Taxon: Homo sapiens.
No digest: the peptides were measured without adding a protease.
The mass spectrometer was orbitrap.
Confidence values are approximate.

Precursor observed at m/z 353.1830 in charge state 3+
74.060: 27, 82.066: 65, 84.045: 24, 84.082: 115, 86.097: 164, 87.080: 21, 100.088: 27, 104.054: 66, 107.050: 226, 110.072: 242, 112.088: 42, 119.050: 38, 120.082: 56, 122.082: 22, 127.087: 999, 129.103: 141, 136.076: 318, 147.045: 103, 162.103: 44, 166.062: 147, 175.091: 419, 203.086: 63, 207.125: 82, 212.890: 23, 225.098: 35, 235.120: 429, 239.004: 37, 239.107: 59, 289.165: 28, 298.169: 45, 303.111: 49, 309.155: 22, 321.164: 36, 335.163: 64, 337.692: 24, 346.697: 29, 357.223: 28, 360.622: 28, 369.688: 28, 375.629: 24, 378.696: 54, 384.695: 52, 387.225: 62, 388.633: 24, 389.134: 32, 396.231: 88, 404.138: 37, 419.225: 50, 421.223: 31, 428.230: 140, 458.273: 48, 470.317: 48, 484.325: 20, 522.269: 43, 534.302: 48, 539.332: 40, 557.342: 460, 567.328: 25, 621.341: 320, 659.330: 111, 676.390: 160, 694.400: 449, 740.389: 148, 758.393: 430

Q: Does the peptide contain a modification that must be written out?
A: Yes, the peptide has oxidation on M7.

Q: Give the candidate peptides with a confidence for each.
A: AMPHSIM[Oxidation]RV - high, 99%

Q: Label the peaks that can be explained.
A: 557.34: y5-CH4SO, 694.40: y6-CH4SO, 758.39: y6, 175.09: a2, 621.34: y5, 110.07: imm H, 86.10: imm L/I, 740.39: y6-H2O, 428.23: y7 2+, 396.23: y7-CH4SO 2+, 104.05: imm M, 203.09: b2, 419.23: y7-H2O 2+, 534.30: y4, 112.09: imm R-NH3, 421.22: y3, 357.22: y3-CH4SO

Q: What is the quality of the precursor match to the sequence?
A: The theoretical value, m/z 353.1809, yields a relative error of +6.0 ppm.

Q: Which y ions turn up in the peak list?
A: y3, y4, y5, y6 and y7.

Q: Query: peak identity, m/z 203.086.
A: m/z 203.086 is due to b2, that is, the first 2 residues (AM), charge 1+.